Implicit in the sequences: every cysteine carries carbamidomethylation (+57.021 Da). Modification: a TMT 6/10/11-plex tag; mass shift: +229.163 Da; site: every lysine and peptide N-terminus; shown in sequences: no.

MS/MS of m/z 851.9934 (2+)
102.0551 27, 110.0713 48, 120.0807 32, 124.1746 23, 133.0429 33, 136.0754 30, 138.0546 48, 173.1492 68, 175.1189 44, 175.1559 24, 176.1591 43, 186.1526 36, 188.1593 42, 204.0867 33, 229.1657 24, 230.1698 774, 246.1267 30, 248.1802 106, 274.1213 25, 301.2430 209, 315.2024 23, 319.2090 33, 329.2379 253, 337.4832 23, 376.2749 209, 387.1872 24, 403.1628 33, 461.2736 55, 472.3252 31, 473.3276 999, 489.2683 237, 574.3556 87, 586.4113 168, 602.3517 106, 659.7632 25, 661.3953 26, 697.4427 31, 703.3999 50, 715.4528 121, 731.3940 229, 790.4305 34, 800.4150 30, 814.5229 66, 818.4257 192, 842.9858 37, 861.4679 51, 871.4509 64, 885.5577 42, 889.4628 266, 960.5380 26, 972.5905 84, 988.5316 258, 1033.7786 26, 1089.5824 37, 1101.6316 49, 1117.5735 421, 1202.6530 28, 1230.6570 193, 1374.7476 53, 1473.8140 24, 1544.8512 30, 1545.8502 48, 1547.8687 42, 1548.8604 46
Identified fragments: 376.2749 is y_1 | 473.3276 is y_2 | 586.4113 is y_3 | 715.4528 is y_4 | 814.5229 is y_5 | 885.5577 is y_6 | 972.5905 is y_7 | 1101.6316 is y_8 | 1374.7476 is y_10 | 329.2379 is b_1 | 489.2683 is b_2 | 602.3517 is b_3 | 731.3940 is b_4 | 818.4257 is b_5 | 889.4628 is b_6 | 988.5316 is b_7 | 1117.5735 is b_8 | 1230.6570 is b_9 | 697.4427 is y_4-18 | 800.4150 is b_5-18 | 871.4509 is b_6-18 | 301.2430 is a_1 | 461.2736 is a_2 | 574.3556 is a_3 | 703.3999 is a_4 | 790.4305 is a_5 | 861.4679 is a_6 | 960.5380 is a_7 | 1089.5824 is a_8 | 842.9858 is p-18^2 | 246.1267 is int CL-28 | 274.1213 is int CL | 387.1872 is int ESAV | 403.1628 is int CLE | 102.0551 is Imm-E | 133.0429 is Imm-C(cam) | 230.1698 is tag ion
Top hit: VCLESAVELPK (near certain, 99%)
Modified residues: only the fixed ones
Calculated monoisotopic mass: 1701.9741 Da
Mass error: -1.1 ppm
Explained intensity: 85%
Cleavages seen: 10 of 10
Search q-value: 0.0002

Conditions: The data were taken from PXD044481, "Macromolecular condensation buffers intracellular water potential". Organism(s): Mus musculus. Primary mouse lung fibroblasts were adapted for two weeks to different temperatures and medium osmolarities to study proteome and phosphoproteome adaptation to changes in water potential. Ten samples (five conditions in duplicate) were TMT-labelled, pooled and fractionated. The sample: material: primary lung fibroblasts; tmt channels: control, hypoosmotic, hyperosmotic, low temperature, high temperature (duplicates) mixed in one run. The peptides come from proteins digested with trypsin. Instrument and fragmentation method: Q Exactive, HCD.